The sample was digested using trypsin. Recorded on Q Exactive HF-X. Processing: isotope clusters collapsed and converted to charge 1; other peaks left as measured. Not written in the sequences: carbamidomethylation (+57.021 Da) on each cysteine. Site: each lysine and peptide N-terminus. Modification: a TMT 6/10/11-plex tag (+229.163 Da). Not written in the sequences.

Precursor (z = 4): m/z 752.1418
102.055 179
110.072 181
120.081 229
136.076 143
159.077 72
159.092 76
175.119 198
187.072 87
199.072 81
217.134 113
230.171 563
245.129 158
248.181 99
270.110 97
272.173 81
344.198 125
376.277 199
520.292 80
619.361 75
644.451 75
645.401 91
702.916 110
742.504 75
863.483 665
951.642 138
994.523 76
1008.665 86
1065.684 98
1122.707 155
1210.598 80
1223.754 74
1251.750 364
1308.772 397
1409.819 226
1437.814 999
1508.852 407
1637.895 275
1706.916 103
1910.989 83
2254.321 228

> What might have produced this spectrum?
1) KGPPLGGGEGEAESADTMPFVMLTR (prob. 0.99)

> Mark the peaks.
175.119 y1, 520.292 y4, 619.361 y5, 863.483 y7, 994.523 y8, 1210.598 y10, 644.451 b2, 951.642 b5, 1008.665 b6, 1065.684 b7, 1122.707 b8, 1251.750 b9, 1308.772 b10, 1437.814 b11, 1508.852 b12, 1637.895 b13, 1910.989 b16, 1706.916 b14-H2O, 1223.754 a9, 1409.819 a11, 159.077 SA internal, 187.072 GE internal, 217.134 PF-CO internal, 245.129 PF internal, 344.198 PFV internal, 102.055 imm E, 120.081 imm F, 230.171 cleaved tag

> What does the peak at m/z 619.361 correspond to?
The signal at m/z 619.361 corresponds to y5, namely the last 5 residues (VMLTR), charge 1+.